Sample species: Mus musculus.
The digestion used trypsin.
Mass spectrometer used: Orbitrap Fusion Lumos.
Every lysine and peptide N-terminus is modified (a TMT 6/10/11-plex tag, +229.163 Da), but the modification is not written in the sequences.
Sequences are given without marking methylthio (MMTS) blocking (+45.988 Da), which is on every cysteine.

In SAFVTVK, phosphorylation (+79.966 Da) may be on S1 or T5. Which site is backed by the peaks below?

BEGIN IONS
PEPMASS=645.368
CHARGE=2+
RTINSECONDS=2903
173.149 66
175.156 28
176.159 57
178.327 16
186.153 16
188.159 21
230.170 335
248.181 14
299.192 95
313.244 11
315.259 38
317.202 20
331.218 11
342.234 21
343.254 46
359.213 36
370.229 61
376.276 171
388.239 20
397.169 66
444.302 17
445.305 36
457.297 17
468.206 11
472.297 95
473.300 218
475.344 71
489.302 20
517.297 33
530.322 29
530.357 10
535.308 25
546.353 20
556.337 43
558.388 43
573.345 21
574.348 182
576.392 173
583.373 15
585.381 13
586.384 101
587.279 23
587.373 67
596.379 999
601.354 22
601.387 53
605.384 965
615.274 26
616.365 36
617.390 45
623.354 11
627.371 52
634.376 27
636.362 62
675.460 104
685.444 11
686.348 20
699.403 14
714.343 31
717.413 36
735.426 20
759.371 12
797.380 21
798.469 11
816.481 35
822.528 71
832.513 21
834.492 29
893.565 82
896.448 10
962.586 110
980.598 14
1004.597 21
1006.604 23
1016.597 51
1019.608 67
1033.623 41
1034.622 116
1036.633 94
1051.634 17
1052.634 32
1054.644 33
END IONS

Take y3 at 576.392, y4 at 675.460 and y6 at 893.565: this evidence fits S1 and not T5. Site: S1. Peptide: S[+79.9663]AFVTVK.

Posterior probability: 99%
Fragment annotation:
230.170  whole tag
370.229  b2-H3PO4
376.276  y1
397.169  b1
468.206  b2
475.344  y2
517.297  b3-H3PO4
576.392  y3
587.279  a3
596.379  parent-H3PO4 2+
615.274  b3
616.365  b4-H3PO4
636.362  parent-H2O 2+
675.460  y4
686.348  a4
714.343  b4
717.413  b5-H3PO4
797.380  b5-H2O
816.481  b6-H3PO4
822.528  y5
893.565  y6
896.448  b6-H2O